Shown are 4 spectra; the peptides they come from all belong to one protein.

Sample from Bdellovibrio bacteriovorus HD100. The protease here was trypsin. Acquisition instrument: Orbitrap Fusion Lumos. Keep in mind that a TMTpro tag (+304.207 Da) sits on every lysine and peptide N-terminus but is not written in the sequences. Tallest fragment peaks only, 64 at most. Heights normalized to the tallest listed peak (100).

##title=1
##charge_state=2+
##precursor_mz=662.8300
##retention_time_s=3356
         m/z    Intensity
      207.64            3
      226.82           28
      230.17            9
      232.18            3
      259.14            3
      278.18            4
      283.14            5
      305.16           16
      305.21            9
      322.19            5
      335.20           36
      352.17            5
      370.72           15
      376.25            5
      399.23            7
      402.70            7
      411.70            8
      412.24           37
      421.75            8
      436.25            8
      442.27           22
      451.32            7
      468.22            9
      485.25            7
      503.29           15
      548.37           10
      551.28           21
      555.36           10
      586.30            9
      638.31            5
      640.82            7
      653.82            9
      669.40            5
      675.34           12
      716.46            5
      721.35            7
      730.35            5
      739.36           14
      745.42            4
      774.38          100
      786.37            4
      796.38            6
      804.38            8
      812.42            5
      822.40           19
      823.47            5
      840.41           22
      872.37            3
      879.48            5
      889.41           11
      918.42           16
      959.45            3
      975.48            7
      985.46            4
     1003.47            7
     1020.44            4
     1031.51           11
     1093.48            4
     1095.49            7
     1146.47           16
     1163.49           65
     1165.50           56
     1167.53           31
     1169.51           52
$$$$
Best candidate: MDSTTYFR (99%)
Fragment annotation:
| m/z | ion |
|---|---|
| 305.16 | y2-NH3 |
| 305.21 | whole tag |
| 322.19 | y2 |
| 436.25 | b1 |
| 468.22 | y3-NH3 |
| 485.25 | y3 |
| 551.28 | b2 |
| 586.30 | y4 |
| 638.31 | b3 |
| 653.82 | parent-H2O 2+ |
| 721.35 | b4-H2O |
| 739.36 | b4 |
| 774.38 | y6 |
| 812.42 | a5 |
| 822.40 | b5-H2O |
| 840.41 | b5 |
| 872.37 | y7-NH3 |
| 889.41 | y7 |
| 975.48 | a6 |
| 985.46 | b6-H2O |
| 1003.47 | b6 |
Looks chimeric with: HLNATIINEGDINTR, 3+, precursor 662.36. Ions: y4 503.29, b2 555.36, b3 669.40, y6 675.34, y7 804.38, y9 1031.51

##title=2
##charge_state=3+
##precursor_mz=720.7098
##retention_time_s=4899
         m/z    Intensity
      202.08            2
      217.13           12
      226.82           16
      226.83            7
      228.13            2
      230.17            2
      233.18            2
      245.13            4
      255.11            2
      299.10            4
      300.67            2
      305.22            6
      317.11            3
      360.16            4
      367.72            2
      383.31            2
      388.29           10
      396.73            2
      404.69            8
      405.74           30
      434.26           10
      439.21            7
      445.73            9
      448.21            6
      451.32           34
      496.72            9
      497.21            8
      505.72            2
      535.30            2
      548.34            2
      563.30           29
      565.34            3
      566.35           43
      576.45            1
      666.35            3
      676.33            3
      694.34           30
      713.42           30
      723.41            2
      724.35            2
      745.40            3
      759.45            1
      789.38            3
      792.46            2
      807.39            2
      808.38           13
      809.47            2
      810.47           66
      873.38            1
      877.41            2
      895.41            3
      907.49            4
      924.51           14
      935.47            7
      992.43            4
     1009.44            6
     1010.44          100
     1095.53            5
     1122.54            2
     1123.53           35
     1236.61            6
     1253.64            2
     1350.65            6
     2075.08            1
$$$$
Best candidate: EEMNSDLLNPFDK (99%)
Fragment annotation:
| m/z | ion |
|---|---|
| 202.08 | NS internal |
| 217.13 | PF-CO internal |
| 228.13 | LN internal |
| 245.13 | PF internal |
| 299.10 | NSD-H2O internal |
| 305.22 | whole tag |
| 317.11 | NSD internal |
| 360.16 | PFD internal |
| 396.73 | y4-H2O 2+ |
| 405.74 | y4 2+ |
| 434.26 | b1 |
| 451.32 | y1 |
| 535.30 | a2 |
| 548.34 | y2-H2O |
| 563.30 | b2 |
| 566.35 | y2 |
| 666.35 | a3 |
| 676.33 | b3-H2O |
| 694.34 | b3 |
| 713.42 | y3 |
| 792.46 | y4-H2O |
| 808.38 | b4 |
| 810.47 | y4 |
| 877.41 | b5-H2O |
| 895.41 | b5 |
| 907.49 | y5-NH3 |
| 924.51 | y5 |
| 992.43 | b6-H2O |
| 1010.44 | b6 |
| 1095.53 | a7 |
| 1123.53 | b7 |
| 1236.61 | b8 |
| 1350.65 | b9 |

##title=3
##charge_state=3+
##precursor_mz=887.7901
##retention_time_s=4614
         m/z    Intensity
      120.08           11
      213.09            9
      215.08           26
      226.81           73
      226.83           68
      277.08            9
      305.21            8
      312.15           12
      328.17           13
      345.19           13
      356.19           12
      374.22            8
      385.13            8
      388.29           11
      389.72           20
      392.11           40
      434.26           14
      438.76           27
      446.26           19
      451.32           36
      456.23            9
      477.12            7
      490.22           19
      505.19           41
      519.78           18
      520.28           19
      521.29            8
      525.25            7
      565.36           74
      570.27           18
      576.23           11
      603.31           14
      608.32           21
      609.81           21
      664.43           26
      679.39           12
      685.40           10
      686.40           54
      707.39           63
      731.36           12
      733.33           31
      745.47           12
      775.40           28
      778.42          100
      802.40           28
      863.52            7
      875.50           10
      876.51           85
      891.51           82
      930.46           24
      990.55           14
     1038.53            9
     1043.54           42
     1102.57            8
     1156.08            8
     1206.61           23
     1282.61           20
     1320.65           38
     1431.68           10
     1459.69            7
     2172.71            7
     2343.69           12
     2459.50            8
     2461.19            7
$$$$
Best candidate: ESSVALM[Oxidation]EDLFENPDVNK (99%)
Fragment annotation:
| m/z | ion |
|---|---|
| 120.08 | imm F |
| 305.21 | whole tag |
| 312.15 | PDV internal |
| 392.11 | M[Oxidation]ED internal |
| 434.26 | b1 |
| 438.76 | y5 2+ |
| 451.32 | y1 |
| 505.19 | LM[Oxidation]ED internal |
| 521.29 | b2 |
| 565.36 | y2 |
| 608.32 | b3 |
| 664.43 | y3 |
| 679.39 | a4 |
| 707.39 | b4 |
| 778.42 | b5 |
| 876.51 | y5 |
| 891.51 | b6 |
| 990.55 | y6 |
| 1102.57 | y7-NH3 |
| 1282.61 | b9 |

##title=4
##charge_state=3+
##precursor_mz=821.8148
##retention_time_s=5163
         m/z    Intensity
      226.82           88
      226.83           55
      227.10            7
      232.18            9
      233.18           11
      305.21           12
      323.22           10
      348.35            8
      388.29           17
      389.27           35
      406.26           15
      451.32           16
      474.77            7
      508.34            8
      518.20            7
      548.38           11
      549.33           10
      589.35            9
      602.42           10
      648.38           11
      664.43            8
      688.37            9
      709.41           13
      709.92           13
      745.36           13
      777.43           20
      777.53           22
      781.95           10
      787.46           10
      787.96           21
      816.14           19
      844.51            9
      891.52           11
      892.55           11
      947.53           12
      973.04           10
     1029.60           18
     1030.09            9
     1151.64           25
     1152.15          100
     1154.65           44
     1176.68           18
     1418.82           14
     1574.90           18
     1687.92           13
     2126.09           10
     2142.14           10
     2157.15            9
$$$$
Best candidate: TLEELGVGALFHDIGKR (99%)
Fragment annotation:
| m/z | ion |
|---|---|
| 305.21 | whole tag |
| 389.27 | y4 2+ |
| 406.26 | b1 |
| 648.38 | b3 |
| 664.43 | y3 |
| 709.41 | y10 2+ |
| 709.92 | y10 2+ isotope |
| 777.43 | b4 |
| 777.53 | y4 |
| 787.46 | y12 2+ |
| 816.14 | parent-NH3 3+ |
| 892.55 | y5 |
| 947.53 | b6 |
| 973.04 | y15 2+ |
| 1029.60 | y6 |
| 1176.68 | y7 |

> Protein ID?
HD-GYP hydrolase domain containing protein (Bd2325, Q6MKR0).

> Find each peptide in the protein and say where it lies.
MDSTTYFR (19-26), EEMNSDLLNPFDK (93-105), ESSVALMEDLFENPDVNK (111-128), TLEELGVGALFHDIGKR (188-204).

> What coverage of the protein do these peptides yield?
17% coverage, from 56 of 332 residues.